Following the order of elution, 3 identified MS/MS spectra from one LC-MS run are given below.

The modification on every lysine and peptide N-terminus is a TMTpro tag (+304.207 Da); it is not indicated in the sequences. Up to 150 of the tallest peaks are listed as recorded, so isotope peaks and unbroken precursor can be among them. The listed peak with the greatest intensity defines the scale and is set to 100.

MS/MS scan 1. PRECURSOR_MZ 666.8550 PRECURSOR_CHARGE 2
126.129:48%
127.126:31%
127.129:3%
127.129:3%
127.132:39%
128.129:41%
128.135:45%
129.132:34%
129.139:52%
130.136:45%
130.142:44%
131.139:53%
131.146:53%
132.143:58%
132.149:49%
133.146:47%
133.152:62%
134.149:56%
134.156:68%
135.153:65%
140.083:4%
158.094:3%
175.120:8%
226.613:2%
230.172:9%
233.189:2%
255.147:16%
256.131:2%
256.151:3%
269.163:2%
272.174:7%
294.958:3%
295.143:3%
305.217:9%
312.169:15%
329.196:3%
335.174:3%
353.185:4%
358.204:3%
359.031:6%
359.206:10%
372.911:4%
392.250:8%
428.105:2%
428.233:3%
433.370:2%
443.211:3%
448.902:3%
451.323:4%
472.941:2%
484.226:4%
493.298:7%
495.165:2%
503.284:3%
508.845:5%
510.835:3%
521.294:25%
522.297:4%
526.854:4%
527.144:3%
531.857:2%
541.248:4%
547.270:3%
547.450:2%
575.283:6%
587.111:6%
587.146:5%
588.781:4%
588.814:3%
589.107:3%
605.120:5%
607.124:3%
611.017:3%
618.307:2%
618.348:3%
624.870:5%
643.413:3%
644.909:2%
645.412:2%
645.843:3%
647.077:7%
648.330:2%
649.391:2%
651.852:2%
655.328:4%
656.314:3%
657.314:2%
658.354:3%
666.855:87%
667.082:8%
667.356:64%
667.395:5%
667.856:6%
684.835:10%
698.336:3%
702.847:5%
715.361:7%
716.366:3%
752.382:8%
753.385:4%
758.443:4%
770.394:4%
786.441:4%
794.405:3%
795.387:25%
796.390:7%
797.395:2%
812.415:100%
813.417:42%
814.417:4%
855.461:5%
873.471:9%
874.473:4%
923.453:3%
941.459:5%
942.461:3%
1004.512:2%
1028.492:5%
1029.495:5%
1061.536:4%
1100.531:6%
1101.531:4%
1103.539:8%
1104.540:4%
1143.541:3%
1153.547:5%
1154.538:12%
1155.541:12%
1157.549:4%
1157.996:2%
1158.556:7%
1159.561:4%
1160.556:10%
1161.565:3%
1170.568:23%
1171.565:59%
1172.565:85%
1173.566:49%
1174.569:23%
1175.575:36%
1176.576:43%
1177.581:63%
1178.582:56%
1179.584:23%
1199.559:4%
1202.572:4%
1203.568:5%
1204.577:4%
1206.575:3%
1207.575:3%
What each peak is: 175.120: y1; 272.174: y2; 329.196: y3; 547.270: y5; 618.307: y6; 715.361: y7; 812.415: y8; 941.459: y9; 392.250: b1; 521.294: b2; 618.348: b3; 786.441: b5; 873.471: b6; 1004.512: b7; 1061.536: b8; 158.094: y1-NH3; 255.147: y2-NH3; 312.169: y3-NH3; 443.211: y4-NH3; 698.336: y7-NH3; 794.405: y8-H2O; 795.387: y8-NH3; 923.453: y9-H2O; 503.284: b2-H2O; 855.461: b6-H2O; 493.298: a2; 758.443: a5; 666.855: prec++; 256.131: internal-PAS; 353.185: internal-PPAS; 484.226: internal-PPASM; 541.248: internal-PPASMG; 305.217: intact tag; 126.129: reporter; 127.126: reporter; 127.129: reporter; 127.129: reporter; 127.132: reporter; 128.129: reporter; 128.135: reporter; 129.132: reporter; 129.139: reporter; 130.136: reporter; 130.142: reporter; 131.139: reporter; 131.146: reporter; 132.143: reporter; 132.149: reporter; 133.146: reporter; 133.152: reporter; 134.149: reporter; 134.156: reporter; 135.153: reporter; 256.151: y2-NH3 isotope; 522.297: b2 isotope; 667.356: prec++ isotope; 667.856: prec++ 2nd isotope; 716.366: y7 isotope; 796.390: y8-NH3 isotope; 797.395: y8-NH3 2nd isotope; 813.417: y8 isotope; 814.417: y8 2nd isotope; 874.473: b6 isotope; 942.461: y9 isotope
Leading candidate: SEPPASMGPR
Match confidence: almost certain
Mods: only the fixed ones | Precursor mass error: +9.5 ppm | Matched intensity: 64% | Cleavages seen: 9 of 9 | Source protein: Rho GTPase-activating protein 32 (Arhgap32, Q811P8) | Measured neutral mass: 1331.695 Da

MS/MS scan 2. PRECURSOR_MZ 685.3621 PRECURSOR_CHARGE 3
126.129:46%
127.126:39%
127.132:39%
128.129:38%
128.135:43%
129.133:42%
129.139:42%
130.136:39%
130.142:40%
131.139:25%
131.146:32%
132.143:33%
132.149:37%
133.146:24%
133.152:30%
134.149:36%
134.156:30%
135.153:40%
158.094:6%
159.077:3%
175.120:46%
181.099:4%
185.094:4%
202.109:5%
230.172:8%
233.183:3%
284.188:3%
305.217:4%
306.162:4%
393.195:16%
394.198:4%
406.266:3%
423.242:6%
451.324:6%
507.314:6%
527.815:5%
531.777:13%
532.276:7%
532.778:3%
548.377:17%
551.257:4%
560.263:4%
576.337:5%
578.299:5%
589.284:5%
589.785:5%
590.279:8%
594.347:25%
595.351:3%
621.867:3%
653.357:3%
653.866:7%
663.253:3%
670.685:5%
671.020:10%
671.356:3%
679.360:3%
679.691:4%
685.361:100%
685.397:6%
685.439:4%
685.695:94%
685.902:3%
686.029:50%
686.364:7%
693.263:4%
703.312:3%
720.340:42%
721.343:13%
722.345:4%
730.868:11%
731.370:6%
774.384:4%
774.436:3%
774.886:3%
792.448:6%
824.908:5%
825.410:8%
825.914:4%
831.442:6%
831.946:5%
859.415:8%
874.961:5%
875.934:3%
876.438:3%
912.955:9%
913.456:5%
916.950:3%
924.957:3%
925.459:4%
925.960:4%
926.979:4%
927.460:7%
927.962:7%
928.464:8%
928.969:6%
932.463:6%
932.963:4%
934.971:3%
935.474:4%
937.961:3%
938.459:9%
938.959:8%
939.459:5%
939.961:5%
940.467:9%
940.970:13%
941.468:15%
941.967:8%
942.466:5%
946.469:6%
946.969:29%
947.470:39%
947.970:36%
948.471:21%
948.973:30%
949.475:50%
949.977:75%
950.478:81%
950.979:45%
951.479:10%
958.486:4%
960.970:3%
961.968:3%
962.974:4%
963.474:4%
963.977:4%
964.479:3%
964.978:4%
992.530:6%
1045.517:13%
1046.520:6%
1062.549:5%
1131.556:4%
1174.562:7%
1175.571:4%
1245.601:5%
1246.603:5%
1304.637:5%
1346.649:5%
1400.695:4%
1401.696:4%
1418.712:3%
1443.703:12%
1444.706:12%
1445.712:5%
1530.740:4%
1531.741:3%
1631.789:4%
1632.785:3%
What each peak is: 175.120: y1; 306.162: y2; 393.195: y3; 720.340: y6; 1062.549: y9; 531.777: y9++; 730.868: y13++; 774.384: y14++; 824.908: y15++; 406.266: b1; 507.314: b2; 594.347: b3; 792.448: b5; 992.530: b7; 831.442: b13++; 874.961: b14++; 158.094: y1-NH3; 703.312: y6-NH3; 859.415: y7-NH3; 958.486: y8-NH3; 1045.517: y9-NH3; 1174.562: y10-NH3; 1245.601: y11-NH3; 1346.649: y12-NH3; 1443.703: y13-NH3; 1530.740: y14-NH3; 1631.789: y15-NH3; 576.337: b3-H2O; 774.436: b5-H2O; 679.360: prec-H2O+++; 679.691: prec-NH3+++; 685.361: prec+++; 305.217: intact tag; 126.129: reporter; 127.126: reporter; 127.132: reporter; 128.129: reporter; 128.135: reporter; 129.133: reporter; 129.139: reporter; 130.136: reporter; 130.142: reporter; 131.139: reporter; 131.146: reporter; 132.143: reporter; 132.149: reporter; 133.146: reporter; 133.152: reporter; 134.149: reporter; 134.156: reporter; 135.153: reporter; 394.198: y3 isotope; 532.276: y9++ isotope; 532.778: y9++ 2nd isotope; 595.351: b3 isotope; 685.695: prec+++ isotope; 686.029: prec+++ 2nd isotope; 686.364: prec+++ 3rd isotope; 721.343: y6 isotope; 722.345: y6 2nd isotope; 731.370: y13++ isotope; 774.886: y14++ isotope; 825.410: y15++ isotope; 825.914: y15++ 2nd isotope; 831.946: b13++ isotope; 1046.520: y9-NH3 isotope; 1175.571: y10-NH3 isotope; 1246.603: y11-NH3 isotope; 1444.706: y13-NH3 isotope; 1445.712: y13-NH3 2nd isotope; 1531.741: y14-NH3 isotope; 1632.785: y15-NH3 isotope
Leading candidate: TTSPTAESVRPTESMR
Match confidence: almost certain
Mods: only the fixed ones | Precursor mass error: +10.2 ppm | Matched intensity: 62% | Cleavages seen: 9 of 15 | Source protein: Hormone-sensitive lipase (Lipe, P54310) | Measured neutral mass: 2053.064 Da

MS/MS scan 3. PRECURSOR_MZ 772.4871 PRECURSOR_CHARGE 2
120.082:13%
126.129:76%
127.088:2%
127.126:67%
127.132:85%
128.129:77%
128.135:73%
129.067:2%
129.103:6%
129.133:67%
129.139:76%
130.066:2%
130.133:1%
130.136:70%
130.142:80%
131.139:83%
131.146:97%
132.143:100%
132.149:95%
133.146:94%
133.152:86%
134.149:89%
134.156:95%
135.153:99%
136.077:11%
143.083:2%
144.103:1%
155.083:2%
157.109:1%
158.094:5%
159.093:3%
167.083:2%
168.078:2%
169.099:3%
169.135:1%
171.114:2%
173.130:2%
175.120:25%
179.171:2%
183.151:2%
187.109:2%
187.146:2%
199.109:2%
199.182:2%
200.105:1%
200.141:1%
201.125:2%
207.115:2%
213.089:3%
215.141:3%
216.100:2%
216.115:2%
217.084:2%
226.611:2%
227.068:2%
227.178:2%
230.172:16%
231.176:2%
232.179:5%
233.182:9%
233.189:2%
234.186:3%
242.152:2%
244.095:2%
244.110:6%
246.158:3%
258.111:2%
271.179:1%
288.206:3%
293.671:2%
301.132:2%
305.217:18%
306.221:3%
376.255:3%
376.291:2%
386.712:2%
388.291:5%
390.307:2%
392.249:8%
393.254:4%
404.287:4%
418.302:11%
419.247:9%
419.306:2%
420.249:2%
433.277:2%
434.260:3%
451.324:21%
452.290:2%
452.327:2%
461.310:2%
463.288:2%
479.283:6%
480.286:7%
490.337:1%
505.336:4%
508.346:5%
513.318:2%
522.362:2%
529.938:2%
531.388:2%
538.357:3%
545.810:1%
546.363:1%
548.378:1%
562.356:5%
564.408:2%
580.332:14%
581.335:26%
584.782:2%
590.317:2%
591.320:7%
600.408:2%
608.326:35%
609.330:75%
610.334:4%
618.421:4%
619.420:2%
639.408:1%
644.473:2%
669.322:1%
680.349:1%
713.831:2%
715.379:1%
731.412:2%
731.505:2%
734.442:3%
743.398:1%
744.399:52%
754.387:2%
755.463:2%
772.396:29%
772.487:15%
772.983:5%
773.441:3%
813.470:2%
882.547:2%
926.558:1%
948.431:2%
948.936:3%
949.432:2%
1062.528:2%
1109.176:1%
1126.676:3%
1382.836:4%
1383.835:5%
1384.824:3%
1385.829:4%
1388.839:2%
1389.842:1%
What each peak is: 451.324: y1; 538.357: y2; 639.408: y3; 813.470: y5; 926.558: y6; 1126.676: y8; 418.302: b1; 505.336: b2; 618.421: b3; 731.505: b4; 600.408: b3-H2O; 390.307: a1; 772.487: prec++; 305.217: intact tag; 126.129: reporter; 127.126: reporter; 127.132: reporter; 128.129: reporter; 128.135: reporter; 129.133: reporter; 129.139: reporter; 130.133: reporter; 130.136: reporter; 130.142: reporter; 131.139: reporter; 131.146: reporter; 132.143: reporter; 132.149: reporter; 133.146: reporter; 133.152: reporter; 134.149: reporter; 134.156: reporter; 135.153: reporter; 306.221: intact tag isotope; 419.306: b1 isotope; 452.327: y1 isotope; 619.420: b3 isotope; 772.983: prec++ isotope
Leading candidate: LSLLSSTSK
Match confidence: highly likely
Mods: only the fixed ones | Precursor mass error: +7.7 ppm | Matched intensity: 74% | Cleavages seen: 7 of 8 | Measured neutral mass: 1542.960 Da

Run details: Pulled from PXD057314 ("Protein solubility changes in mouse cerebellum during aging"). This sample is of Mus musculus origin. Experimental condition: run type: fraction series; material: cerebellum; fraction: 42. enzyme=trypsin. Instrument: Orbitrap Exploris 480; fragmentation: HCD.